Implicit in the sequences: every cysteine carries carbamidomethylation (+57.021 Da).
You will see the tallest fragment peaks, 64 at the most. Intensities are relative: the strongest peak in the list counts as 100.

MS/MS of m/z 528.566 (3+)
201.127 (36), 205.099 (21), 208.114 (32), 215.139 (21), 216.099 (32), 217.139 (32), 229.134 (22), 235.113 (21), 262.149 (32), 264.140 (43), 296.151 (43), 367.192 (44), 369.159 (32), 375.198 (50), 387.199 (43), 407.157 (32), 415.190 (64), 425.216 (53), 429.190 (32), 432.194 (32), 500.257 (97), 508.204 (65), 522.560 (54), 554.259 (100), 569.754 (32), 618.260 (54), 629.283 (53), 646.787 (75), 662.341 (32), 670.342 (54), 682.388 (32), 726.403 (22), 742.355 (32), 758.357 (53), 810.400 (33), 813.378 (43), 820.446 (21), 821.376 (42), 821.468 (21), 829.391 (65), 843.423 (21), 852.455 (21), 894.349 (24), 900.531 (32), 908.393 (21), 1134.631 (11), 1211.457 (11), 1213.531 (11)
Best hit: QYGPGDHAGFEYSR
Conf.: 99%
Modified residues: none | Molecular formula: C70H94N20O23 | Calculated monoisotopic mass: 1582.6801 Da | Bond coverage: 8 of 13 | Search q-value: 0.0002 | Residues the ladder does not order: Q1-Y2, G3-P4, G5-D6, G9-F10, S13-R14
Interpreted peaks: 262.149 = y2; 369.159 = b7-H2O^2; 415.190 = y7^2; 425.216 = y3; 522.560 = prec-H2O^3; 554.259 = y4; 569.754 = y10^2; 618.260 = b6; 646.787 = y12^2; 758.357 = y6; 829.391 = y7

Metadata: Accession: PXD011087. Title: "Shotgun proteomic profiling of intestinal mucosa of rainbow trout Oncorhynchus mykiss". organism=Oncorhynchus mykiss. Rainbow trout were bath-exposed to Yersinia ruckeri biotype 1 (CSF007-82) or biotype 2 (A7959-11), or mock-exposed to sterile broth, and the posterior intestinal mucosa was sampled to profile proteome changes. Pools of three fish form three biological replicates per group; these runs are the information-dependent acquisition runs at 3 days post exposure. Enzymatic digestion was performed using trypsin. Instrument for these spectra: TripleTOF 5600.